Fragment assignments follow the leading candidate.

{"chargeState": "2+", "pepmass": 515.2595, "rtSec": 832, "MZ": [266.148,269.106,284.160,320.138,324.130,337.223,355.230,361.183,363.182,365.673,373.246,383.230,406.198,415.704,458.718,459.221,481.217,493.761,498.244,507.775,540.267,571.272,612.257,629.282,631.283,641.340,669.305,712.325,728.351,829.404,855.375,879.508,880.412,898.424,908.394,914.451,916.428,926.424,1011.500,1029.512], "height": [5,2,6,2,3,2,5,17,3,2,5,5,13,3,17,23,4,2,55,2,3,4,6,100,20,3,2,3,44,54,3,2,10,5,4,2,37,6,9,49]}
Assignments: 269.106 is int MH, 284.160 is b3-H2O, 324.130 is int HAD, 361.183 is y3, 383.230 is b4-H2O, 406.198 is y7-H2O++, 458.718 is y8++, 481.217 is y4-NH3, 498.244 is y4, 612.257 is y5-NH3, 629.282 is y5, 728.351 is y6, 829.404 is y7, 898.424 is y8-H2O, 916.428 is y8, 1029.512 is p
Proposed peptide: LSTVMHADR - 99%
Mods: none | Formula: C42H72N14O14S | Error: -2.8 ppm | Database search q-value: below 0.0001 | Observed mass: 1028.504 Da | Order not fixed by the main ion series: A7-R9

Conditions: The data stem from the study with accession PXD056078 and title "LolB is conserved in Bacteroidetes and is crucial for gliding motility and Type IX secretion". The sample analysed here came from Flavobacterium johnsoniae. Outer membrane fractions of Flavobacterium johnsoniae wild type and lolA1 or lolB1 deletion strains grown in rich CYE medium were compared by label-free proteomics. The aim was to see which outer membrane proteins and lipoproteins, especially gliding and Type IX secretion components, depend on LolA1 and LolB1. The proteins were cleaved with trypsin. Instrument | timsTOF Pro.